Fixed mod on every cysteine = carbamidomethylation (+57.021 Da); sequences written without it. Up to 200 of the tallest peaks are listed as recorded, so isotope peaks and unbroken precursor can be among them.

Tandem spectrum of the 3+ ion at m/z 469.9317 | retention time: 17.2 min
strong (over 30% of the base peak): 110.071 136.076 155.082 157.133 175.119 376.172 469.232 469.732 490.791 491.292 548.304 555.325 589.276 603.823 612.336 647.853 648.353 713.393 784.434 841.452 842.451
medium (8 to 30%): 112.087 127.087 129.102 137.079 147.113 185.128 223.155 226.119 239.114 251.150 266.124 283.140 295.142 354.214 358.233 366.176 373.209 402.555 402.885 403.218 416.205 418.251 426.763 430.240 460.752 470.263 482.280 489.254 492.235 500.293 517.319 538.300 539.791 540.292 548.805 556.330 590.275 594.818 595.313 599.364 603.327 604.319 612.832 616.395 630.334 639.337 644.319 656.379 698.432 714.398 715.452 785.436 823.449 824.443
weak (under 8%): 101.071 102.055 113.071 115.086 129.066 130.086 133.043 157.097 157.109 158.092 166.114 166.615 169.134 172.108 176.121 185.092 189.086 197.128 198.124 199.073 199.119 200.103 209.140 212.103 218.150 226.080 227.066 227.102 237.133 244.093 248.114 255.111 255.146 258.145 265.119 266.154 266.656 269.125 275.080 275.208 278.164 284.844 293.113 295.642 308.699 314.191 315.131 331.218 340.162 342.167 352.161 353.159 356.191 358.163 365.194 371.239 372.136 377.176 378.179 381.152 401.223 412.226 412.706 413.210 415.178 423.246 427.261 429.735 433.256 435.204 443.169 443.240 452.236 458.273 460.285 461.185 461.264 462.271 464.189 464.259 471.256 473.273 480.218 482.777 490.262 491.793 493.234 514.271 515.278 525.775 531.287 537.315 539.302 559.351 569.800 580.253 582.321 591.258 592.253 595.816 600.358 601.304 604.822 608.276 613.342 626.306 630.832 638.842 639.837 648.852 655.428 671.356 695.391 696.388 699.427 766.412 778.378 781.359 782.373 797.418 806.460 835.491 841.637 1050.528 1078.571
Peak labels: 175.119 y1 +R, 331.218 y2 +R, 166.114 y2²⁺, 418.251 y3 +S, 517.319 y4 +V, 616.395 y5 +V, 308.699 y5²⁺, 715.452 y6 +V, 358.233 y6²⁺, 426.763 y7²⁺ +H, 490.791 y9²⁺ +GA, 548.304 y10²⁺ +D, 612.336 y11²⁺ +Q, 647.853 y12²⁺ +A, 185.128 b2 +LA, 157.109 y1-H2O, 158.092 y1-NH3, 314.191 y2-NH3, 401.223 y3-NH3, 500.293 y4-NH3, 599.364 y5-NH3, 698.432 y6-NH3, 835.491 y7-NH3, 482.280 y9-NH3²⁺, 1078.571 y10-NH3, 539.791 y10-NH3²⁺, 603.327 y11-H2O²⁺, 603.823 y11-NH3²⁺, 638.842 y12-H2O²⁺, 639.337 y12-NH3²⁺, 157.133 a2, 464.259 p-NH3³⁺, 244.093 int. DGA, 266.124 int. GAH, 315.131 int. AQD, 365.194 int. GAHV, 381.152 int. DGAH, 101.071 imm(Q), 110.071 imm(H), 112.087 imm(R-NH3), 176.121 y1 isotope, 427.261 y7²⁺ isotope, 482.777 y9-NH3²⁺ isotope, 491.292 y9²⁺ isotope, 491.793 y9²⁺ 2nd isotope, 540.292 y10-NH3²⁺ isotope, 548.805 y10²⁺ isotope, 604.319 y11-NH3²⁺ isotope, 604.822 y11-NH3²⁺ 2nd isotope, 612.832 y11²⁺ isotope, 639.837 y12-NH3²⁺ isotope, 648.353 y12²⁺ isotope, 648.852 y12²⁺ 2nd isotope
Peptide: LAQDGAHVVVSRR
Certainty: confident
Molecular formula: C59H102N22O18 | Calculated mass: 1406.7742 Da | Share of listed intensity explained: 38% | Bond coverage: 11 of 12 | Observed mass: 1406.773 Da
Looks chimeric with: THHLLSEPGGCAK, 3+, precursor 469.57. Ions: 147.113 y1, 218.150 y2, 239.114 b2, 376.172 b3, 378.179 y3, 435.204 y4, 489.254 b4, 589.276 y6

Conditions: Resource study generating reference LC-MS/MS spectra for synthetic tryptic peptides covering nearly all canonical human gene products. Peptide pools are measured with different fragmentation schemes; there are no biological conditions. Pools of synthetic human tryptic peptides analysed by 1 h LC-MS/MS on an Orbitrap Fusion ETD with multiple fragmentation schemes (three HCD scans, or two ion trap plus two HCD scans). Conditions of this sample: run type: standard. The method of fragmentation was HCD. The peptides are synthetic standards.